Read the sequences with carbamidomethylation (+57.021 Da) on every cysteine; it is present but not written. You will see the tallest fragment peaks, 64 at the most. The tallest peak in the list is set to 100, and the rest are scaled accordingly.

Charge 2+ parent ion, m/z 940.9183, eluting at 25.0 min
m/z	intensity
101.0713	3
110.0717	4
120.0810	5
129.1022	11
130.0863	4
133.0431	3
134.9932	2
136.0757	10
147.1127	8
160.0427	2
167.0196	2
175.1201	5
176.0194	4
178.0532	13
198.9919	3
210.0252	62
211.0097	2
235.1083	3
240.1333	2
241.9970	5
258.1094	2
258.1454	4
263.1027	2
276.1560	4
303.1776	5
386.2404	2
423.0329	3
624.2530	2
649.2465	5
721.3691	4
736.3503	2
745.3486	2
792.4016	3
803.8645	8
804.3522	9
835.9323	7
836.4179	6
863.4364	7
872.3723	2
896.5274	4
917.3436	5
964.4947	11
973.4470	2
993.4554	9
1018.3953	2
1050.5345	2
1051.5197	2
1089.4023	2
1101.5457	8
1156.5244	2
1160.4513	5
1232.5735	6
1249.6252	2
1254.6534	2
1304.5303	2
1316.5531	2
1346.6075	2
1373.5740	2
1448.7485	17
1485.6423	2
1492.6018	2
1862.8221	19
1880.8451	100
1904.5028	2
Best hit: DFEQEMHTAASSSALEK
Probability correct: 0.99
Modifications: none; Molecular formula: C78H121N21O31S; Theoretical neutral mass: 1879.8258 Da; Mass error: -2.0 ppm; Cleavages seen: 12 of 16; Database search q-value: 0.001; Measured neutral mass: 1879.822 Da; Order taken from the database: D1-F2, Q4-E5, S12-A14
Peak labels:
101.0713	3	immonium Q
110.0717	4	immonium H
120.0810	5	immonium F
129.1022	11	y1-18
130.0863	4	y1-17
133.0431	3	?
134.9932	2	?
136.0757	10	?
147.1127	8	y1
160.0427	2	?
167.0196	2	?
175.1201	5	?
176.0194	4	?
178.0532	13	?
198.9919	3	?
210.0252	62	?
211.0097	2	?
235.1083	3	a2
240.1333	2	?
241.9970	5	?
258.1094	2	?
258.1454	4	y2-18
263.1027	2	b2
276.1560	4	y2
303.1776	5	?
386.2404	2	?
423.0329	3	?
624.2530	2	b11^2
649.2465	5	b5
721.3691	4	y7
736.3503	2	y14-18^2
745.3486	2	y14^2
792.4016	3	y8
803.8645	8	?
804.3522	9	?
835.9323	7	?
836.4179	6	?
863.4364	7	y9
872.3723	2	?
896.5274	4	?
917.3436	5	b7
964.4947	11	y10
973.4470	2	?
993.4554	9	?
1018.3953	2	b8
1050.5345	2	?
1051.5197	2	?
1089.4023	2	?
1101.5457	8	y11
1156.5244	2	?
1160.4513	5	b10
1232.5735	6	y12
1249.6252	2	?
1254.6534	2	?
1304.5303	2	?
1316.5531	2	?
1346.6075	2	?
1373.5740	2	?
1448.7485	17	?
1485.6423	2	?
1492.6018	2	b14
1862.8221	19	?
1880.8451	100	?
1904.5028	2	?

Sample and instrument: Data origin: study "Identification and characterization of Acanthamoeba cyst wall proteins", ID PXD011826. Origin (species): Acanthamoeba castellanii str. Neff. Cysts bead-beaten, cyst walls purified on Percoll gradient and membrane filtration, reduced, alkylated, trypsin or chymotrypsin digestion; C18 nanoUPLC, 2-40% ACN gradient 40 or 90 min, Q Exactive or Q Exactive HF, data-dependent. Conditions of this sample: strain: Neff; material: purified mature cyst walls. Protein cleavage by trypsin.